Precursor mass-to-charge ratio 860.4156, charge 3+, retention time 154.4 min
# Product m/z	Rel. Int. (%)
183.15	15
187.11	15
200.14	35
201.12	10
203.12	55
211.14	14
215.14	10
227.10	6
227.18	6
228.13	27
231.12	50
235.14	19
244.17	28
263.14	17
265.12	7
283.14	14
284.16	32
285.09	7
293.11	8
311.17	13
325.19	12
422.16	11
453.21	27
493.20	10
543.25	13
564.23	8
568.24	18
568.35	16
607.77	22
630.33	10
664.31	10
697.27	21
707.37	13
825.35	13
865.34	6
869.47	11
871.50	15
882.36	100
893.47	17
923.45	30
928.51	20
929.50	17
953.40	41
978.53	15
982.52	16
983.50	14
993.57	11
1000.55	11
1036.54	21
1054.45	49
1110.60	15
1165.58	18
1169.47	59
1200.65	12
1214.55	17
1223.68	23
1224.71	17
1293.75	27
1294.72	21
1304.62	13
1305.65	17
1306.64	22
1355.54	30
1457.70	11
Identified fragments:
y7	882.36
y10	1169.47
a2	203.12
b2	231.12
y9	1054.45
y8	953.40
internal NL-CO	200.14
y11	1355.54
y3	453.21
internal NL	228.13
b12	1223.68
b10-NH3	1036.54
y5	697.27
y4	568.24
b11	1110.60
internal PVN	311.17
y6	825.35
b6	630.33
y7-NH3	865.34
Potential peptides:
1. VMVDGKPVNLGLWDTAGQEDYDR with an M+1 precursor, 0.90
PTMs: none
Formula: C112H172N30O38S
Calculated monoisotopic mass: 2577.2170 Da
Explained intensity: 48%
Precursor neutral mass: 2578.225 Da (M+1 peak)

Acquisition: The material is from Homo sapiens. Experimental condition: material: colon mucosa biopsy; clinical group: rheumatoid arthritis, gastrointestinal healthy; method: label-free LC-MS/MS, Q Exactive Plus, positive DDA. Fragmentation = HCD.